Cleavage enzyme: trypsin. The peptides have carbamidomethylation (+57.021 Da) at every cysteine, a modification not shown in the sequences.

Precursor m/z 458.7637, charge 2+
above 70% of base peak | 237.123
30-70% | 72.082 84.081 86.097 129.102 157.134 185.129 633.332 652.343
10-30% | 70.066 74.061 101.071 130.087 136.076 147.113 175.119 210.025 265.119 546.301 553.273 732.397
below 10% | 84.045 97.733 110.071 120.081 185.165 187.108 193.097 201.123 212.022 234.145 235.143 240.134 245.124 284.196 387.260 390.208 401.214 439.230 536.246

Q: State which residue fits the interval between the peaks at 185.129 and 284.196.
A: The gap comes to 99.067. The residue that fits is valine (V), residue mass 99.068.

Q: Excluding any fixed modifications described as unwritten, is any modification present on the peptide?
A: No, nothing to report.

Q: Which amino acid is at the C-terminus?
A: It is arginine (R).

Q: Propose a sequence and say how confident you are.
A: ALVSGVSQR, probability 99%

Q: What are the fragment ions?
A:
y1 +R 175.12
y3 +SQ 390.21
y5 +GV 546.30
y6 +S 633.33
y7 +V 732.40
b2 +AL 185.13
b3 +V 284.20
a2 157.13
V immonium 72.08
Q-NH3 immonium 84.05
L/I immonium 86.10
Q immonium 101.07

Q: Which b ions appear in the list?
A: b2 and b3.

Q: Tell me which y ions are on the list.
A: y1, y3, y5, y6 and y7.